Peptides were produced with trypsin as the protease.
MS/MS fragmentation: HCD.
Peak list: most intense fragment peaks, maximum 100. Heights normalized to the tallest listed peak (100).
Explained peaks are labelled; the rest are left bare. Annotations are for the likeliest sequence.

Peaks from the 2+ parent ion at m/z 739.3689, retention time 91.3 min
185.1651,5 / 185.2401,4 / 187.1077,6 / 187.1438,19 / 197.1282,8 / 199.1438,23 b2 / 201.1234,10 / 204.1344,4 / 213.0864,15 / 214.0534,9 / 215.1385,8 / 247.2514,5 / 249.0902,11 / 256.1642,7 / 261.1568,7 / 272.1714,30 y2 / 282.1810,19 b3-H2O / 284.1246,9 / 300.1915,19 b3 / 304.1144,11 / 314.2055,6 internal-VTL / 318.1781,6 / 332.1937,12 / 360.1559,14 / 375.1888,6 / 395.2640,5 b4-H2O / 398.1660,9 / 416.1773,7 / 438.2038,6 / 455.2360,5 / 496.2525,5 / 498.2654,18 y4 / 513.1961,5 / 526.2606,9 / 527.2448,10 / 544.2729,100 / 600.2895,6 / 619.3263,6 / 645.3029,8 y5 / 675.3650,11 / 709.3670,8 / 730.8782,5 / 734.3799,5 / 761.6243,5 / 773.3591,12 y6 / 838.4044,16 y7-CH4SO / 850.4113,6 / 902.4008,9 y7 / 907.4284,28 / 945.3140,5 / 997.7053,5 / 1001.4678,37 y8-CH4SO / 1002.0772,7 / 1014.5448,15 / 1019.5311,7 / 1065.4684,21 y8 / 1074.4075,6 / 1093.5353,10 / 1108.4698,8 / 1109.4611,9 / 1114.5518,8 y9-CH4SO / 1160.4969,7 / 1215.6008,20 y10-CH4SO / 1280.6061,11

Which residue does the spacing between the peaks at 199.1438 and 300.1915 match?
They sit 101.0477 apart, and that matches threonine (T) (residue mass 101.0477).

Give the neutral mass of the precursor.
Evaluating 2 × (m/z − 1.00728) gives 1476.723 Da.

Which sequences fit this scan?
  VVTLYEQM(+15.99)PEPR	99%

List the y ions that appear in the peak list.
y2, y4, y5, y6, y7 and y8.

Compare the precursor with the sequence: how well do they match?
The expected m/z is 739.3714, making the error -3.4 ppm.